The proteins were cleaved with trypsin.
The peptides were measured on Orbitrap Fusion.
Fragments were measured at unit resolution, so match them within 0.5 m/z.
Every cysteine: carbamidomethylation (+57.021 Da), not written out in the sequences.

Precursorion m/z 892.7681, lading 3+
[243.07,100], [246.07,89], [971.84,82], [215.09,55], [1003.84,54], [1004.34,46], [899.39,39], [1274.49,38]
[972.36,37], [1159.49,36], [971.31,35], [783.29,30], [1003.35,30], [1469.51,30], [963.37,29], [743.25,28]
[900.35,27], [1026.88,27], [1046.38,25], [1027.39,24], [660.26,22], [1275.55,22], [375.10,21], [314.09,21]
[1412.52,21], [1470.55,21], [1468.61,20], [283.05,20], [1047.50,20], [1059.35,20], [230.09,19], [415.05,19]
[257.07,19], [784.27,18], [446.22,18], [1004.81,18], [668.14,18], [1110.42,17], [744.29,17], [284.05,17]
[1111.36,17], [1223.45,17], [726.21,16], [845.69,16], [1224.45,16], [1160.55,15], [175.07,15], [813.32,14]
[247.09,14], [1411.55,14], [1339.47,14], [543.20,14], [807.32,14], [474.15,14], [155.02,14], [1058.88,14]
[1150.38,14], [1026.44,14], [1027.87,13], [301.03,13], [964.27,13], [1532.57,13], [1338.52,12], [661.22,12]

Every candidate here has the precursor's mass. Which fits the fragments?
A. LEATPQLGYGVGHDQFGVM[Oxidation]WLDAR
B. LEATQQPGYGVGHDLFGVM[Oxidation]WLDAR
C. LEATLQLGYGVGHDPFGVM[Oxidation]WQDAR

Answer: B

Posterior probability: 0.99
Fragment assignments: 243.07 is b2+, 246.07 is y2+, 215.09 is a2+, 1003.84 is y18++, 971.31 is b9-NH3+, 963.37 is y8+, 1027.39 is b10-H2O+, 660.26 is y5+, 314.09 is b3+, 415.05 is b4+, 1110.42 is y9+, 1223.45 is y10+, 1224.45 is y10+ isotope, 175.07 is y1+, 543.20 is b5+, 807.32 is y6+, 474.15 is y4+, 964.27 is y8+ isotope, 1532.57 is y13+, 1338.52 is y11+ or b13+, 661.22 is y5+ isotope